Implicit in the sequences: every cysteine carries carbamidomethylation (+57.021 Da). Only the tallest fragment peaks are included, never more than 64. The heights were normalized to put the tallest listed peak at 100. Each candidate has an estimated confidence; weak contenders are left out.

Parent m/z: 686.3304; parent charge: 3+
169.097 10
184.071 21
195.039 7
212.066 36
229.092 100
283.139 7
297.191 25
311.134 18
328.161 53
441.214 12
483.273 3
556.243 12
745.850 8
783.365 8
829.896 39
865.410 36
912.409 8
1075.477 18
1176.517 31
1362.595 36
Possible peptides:
#1 NNVAPAKWTYENIDYMK, probability 0.99
Molecular formula: C93H137N23O28S; Calculated mass: 2055.9724 Da; Share of listed intensity explained: 93%; Backbone bonds with an ion: 11 of 16; From protein: Leucine--tRNA ligase (leuS, Q88DN1); Protein's organism: Pseudomonas putida; Neutral mass: 2055.969 Da
Fragment assignments:
169.097 10 internal-AP
184.071 21 unassigned
195.039 7 unassigned
212.066 36 b2-17
229.092 100 b2
283.139 7 unassigned
297.191 25 internal-PAK
311.134 18 b3-17
328.161 53 b3
441.214 12 y3
483.273 3 internal-PAKW
556.243 12 y4
745.850 8 y11(2+)
783.365 8 y6
829.896 39 y13(2+)
865.410 36 y14(2+)
912.409 8 y7
1075.477 18 y8
1176.517 31 y9
1362.595 36 y10

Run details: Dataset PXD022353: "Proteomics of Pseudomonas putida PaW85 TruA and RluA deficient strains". Sample origin: Pseudomonas putida KT2440. The sample: strain: PaW85 (KT2440 isogenic); material: whole cells; genotype: truA deletion; medium: M9 glucose + casamino acids; time: mid-log phase. The protein sample was treated with trypsin for digestion. Recorded on LTQ Orbitrap XL.